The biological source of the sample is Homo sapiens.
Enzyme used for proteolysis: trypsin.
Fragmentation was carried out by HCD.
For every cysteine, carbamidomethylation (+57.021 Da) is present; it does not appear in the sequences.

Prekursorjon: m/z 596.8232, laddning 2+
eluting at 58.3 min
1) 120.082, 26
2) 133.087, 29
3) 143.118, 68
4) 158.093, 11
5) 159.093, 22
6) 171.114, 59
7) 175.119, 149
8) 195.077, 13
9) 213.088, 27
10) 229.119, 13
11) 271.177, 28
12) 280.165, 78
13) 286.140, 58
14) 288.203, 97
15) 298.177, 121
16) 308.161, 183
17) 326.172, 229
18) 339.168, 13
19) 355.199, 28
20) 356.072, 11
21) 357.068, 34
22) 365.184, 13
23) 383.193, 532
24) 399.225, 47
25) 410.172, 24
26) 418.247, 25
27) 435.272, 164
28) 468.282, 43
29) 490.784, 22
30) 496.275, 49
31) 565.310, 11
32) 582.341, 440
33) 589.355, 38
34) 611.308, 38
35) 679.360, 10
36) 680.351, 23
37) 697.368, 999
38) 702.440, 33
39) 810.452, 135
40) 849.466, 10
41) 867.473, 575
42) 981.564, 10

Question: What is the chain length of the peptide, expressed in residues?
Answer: Residue count: 10.

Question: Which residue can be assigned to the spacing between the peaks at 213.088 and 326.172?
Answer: Taking the difference yields 113.084, in agreement with leucine or isoleucine (L/I), residue mass 113.084.

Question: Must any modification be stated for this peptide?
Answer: Yes, specifically cyclisation to pyroglutamate on the N-terminus.

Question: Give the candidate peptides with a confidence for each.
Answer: [Gln->pyro-Glu]-QTIGLDFFLR
Posterior probability: 99%
Also possible: none in contention

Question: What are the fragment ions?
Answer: 120.082 imm(F) | 143.118 internal IG-CO | 158.093 y1-NH3 | 171.114 internal IG | 175.119 y1 | 195.077 b2-H2O | 213.088 b2 | 229.119 internal LD | 271.177 y2-NH3 | 286.140 internal GLD | 288.203 y2 | 298.177 a3 | 308.161 b3-H2O | 326.172 b3 | 355.199 a4 | 365.184 b4-H2O | 383.193 b4 | 399.225 internal IGLD | 410.172 internal DFF | 418.247 y3-NH3 | 435.272 y3 | 468.282 a5 | 490.784 y8²⁺ | 496.275 b5 | 565.310 y4-NH3 | 582.341 y4 | 611.308 b6 | 679.360 y5-H2O | 697.368 y5 | 810.452 y6 | 849.466 y7-H2O | 867.473 y7